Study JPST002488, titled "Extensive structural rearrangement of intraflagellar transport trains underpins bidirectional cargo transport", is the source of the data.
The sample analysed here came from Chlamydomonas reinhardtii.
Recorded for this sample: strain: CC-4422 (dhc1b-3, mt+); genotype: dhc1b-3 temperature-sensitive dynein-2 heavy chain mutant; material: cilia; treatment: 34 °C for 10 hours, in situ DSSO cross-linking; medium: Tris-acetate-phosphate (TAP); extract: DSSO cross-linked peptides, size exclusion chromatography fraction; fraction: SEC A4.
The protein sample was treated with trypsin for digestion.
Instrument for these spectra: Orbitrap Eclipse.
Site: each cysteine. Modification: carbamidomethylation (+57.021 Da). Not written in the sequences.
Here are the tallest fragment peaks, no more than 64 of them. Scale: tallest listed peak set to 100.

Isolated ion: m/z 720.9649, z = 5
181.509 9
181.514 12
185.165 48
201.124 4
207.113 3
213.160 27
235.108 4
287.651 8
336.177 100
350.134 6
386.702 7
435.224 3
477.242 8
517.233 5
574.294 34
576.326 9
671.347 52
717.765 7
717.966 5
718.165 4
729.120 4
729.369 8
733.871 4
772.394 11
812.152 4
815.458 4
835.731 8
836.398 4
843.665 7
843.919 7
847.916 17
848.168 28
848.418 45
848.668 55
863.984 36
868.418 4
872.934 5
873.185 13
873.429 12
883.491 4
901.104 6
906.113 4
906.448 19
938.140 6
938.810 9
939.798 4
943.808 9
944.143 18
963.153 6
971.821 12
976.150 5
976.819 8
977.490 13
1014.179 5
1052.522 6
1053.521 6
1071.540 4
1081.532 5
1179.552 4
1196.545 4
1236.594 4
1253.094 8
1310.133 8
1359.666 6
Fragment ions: 477.24 [y5]; 574.29 [y6 +P]; 287.65 [y6(2+)]; 671.35 [y7 +P]; 336.18 [y7(2+)]; 772.39 [y8 +T]; 386.70 [y8(2+)]; 976.15 [y27(3+)]; 213.16 [b2 +IV]; 868.42 [b23(3+)]; 906.11 [b24(3+) +L]; 943.81 [b25(3+) +L]; 977.49 [b26(3+) +T]; 576.33 [y12-17(2+)]; 185.17 [a2]; 207.11 [internal FS-28]; 235.11 [internal FS]; 350.13 [internal FSD]; 944.14 [b25(3+)+i]
Candidate: IVFSDIDGTIM(ox)HEPKEFDRDAAVLLTPPSASGR 0.90
Precursor error: -1.4 ppm | Intensity explained: 46% | Protein match: Sucrose phosphatase-like domain-containing protein (CHLRE_09g396500v5, A0A2K3DD66) | Position in protein: 8-40 | Organism: Chlamydomonas reinhardtii